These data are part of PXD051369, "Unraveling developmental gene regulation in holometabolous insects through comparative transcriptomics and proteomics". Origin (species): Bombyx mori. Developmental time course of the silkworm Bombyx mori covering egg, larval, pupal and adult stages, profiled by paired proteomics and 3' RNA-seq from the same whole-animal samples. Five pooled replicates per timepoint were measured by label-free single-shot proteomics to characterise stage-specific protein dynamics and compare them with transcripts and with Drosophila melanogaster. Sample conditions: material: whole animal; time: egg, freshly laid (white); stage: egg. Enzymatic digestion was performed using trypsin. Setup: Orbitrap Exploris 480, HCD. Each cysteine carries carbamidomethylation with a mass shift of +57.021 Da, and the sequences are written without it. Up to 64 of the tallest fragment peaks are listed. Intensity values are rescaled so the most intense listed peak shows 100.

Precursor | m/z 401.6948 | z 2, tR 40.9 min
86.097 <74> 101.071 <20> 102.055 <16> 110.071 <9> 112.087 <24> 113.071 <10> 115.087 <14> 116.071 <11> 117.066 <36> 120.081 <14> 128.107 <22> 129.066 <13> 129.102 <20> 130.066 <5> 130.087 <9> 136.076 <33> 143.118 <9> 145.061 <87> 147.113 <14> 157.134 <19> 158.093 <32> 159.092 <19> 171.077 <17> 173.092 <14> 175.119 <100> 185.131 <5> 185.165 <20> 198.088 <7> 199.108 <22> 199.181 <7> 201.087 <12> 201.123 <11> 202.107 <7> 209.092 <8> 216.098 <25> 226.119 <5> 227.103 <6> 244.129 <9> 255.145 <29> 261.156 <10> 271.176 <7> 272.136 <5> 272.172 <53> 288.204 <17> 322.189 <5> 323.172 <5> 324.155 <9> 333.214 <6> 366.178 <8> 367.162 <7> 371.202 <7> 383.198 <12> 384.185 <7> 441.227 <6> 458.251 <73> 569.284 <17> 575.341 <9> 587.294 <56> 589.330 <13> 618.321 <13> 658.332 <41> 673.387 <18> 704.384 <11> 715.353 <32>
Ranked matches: {"SGAEWPR": 0.99}
Molecular formula: C35H51N11O11 | Mass error: -2.4 ppm | Explained intensity: 57% | Observed mass: 801.375 Da | Termini: one end was not made by the enzyme | Stretches of unproven order: none
What each peak is:
m/z 175.119: y1
m/z 145.061: b2
m/z 458.251: y3
m/z 587.294: y4
m/z 272.172: y2
m/z 658.332: y5
m/z 117.066: a2
m/z 715.353: y6
m/z 158.093: y1-17
m/z 255.145: y2-17
m/z 216.098: b3
m/z 112.087: imm(R-17)
m/z 101.071: internal GA-28
m/z 159.092: imm(W)
m/z 569.284: y4-18
m/z 102.055: imm(E)
m/z 173.092: internal AE-28
m/z 129.066: internal GA
m/z 201.087: internal AE
m/z 198.088: b3-18
m/z 441.227: y3-17